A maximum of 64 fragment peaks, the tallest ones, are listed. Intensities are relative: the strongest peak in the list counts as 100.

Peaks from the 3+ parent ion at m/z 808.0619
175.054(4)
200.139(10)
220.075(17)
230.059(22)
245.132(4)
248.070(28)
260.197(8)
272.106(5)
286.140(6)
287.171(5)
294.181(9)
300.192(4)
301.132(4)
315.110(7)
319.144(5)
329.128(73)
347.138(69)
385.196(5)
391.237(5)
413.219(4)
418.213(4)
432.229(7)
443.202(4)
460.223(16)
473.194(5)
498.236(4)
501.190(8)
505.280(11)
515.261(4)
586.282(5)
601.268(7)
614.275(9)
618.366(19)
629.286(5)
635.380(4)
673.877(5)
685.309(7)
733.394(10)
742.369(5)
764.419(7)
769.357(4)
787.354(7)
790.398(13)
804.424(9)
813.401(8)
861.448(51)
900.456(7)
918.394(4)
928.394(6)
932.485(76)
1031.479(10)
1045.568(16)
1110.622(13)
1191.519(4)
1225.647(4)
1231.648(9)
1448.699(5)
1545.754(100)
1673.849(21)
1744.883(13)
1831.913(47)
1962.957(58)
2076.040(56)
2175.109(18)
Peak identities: 260.20 [y(2) +LK], 391.24 [y(3) +M], 505.28 [y(4) +N], 618.37 [y(5) +I], 733.39 [y(6) +D], 804.42 [y(7) +A], 861.45 [y(8) +G], 932.49 [y(9) +A], 1045.57 [y(10) +I], 1231.65 [y(11) +W], 1448.70 [y(13) +GC[Carbamidomethyl]], 1545.75 [y(14) +P], 1673.85 [y(15) +K], 1744.88 [y(16) +A], 1831.91 [y(17) +S], 1962.96 [y(18) +M], 2076.04 [y(19) +L], 2175.11 [y(20) +V], 248.07 [b(2) +C[Carbamidomethyl]S], 347.14 [b(3) +V], 460.22 [b(4) +L], 1191.52 [b(11)], 230.06 [b(2)-H2O], 329.13 [b(3)-H2O], 220.08 [a(2)], 319.14 [a(3)], 432.23 [a(4)], 200.14 [int AK], 245.13 [int LM], 287.17 [int SAK], 300.19 [int SVL], 315.11 [int PGC[Carbamidomethyl]], 418.21 [int MSAK], 501.19 [int PGC[Carbamidomethyl]W], 614.28 [int PGC[Carbamidomethyl]WI], 685.31 [int PGC[Carbamidomethyl]WIA]
Candidate: C[Carbamidomethyl]SVLMSAKPGC[Carbamidomethyl]WIAGADINMLK
Estimated confidence: confident
Modified residues: carbamidomethylation on C1 and carbamidomethylation on C11
Formula: C104H172N28O30S4
Calculated monoisotopic mass: 2421.1677 Da
Precursor mass error: -1.6 ppm
Backbone bonds with an ion: 18 of 21
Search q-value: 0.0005

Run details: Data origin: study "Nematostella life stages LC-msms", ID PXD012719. The sample is from Nematostella vectensis. Enzyme used for proteolysis: trypsin. For these measurements the instrument was Q Exactive. Peaks come from MaxQuant's processed lists, in which most multiply charged fragments are given as 1+.